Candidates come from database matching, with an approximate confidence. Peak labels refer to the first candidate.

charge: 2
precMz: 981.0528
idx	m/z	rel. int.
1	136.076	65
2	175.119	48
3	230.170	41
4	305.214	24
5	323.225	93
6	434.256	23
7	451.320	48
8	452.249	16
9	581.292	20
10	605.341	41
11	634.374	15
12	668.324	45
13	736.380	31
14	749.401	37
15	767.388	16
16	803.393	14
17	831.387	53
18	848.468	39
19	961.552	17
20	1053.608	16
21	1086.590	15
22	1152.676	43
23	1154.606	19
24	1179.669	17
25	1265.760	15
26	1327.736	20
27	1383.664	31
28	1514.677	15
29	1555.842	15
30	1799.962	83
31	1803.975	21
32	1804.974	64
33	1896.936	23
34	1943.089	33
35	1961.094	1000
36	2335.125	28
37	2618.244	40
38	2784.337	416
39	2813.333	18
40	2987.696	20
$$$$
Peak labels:
1961.094 parent
175.119 y(1)
305.214 intact tag
1327.736 y(11)
634.374 b(3)
1086.590 y(9)
1555.842 y(13)
Candidate: [+304.2071]-TEVLQTLQEQQAIR [90%]
Mods: a TMTpro tag on the N-terminus
Calculated mass: 1960.0914 Da
Error: -0.2 ppm
Explained intensity: 43%
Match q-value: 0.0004
Protein match: Microtubule-actin cross-linking factor 1 isoform X1 (MACF1, A0A9F2QZF6)
Protein's organism: Python bivittatus

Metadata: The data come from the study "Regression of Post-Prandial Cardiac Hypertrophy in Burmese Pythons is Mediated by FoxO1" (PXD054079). Source species: Python bivittatus. Sample details: material: heart ventricle tissue; mixed: pooled feeding timepoints (TMT multiplex). The digesting enzyme was trypsin. Instrument of acquisition: Q Exactive HF-X. Processing: isotope clusters collapsed and converted to charge 1; other peaks left as measured.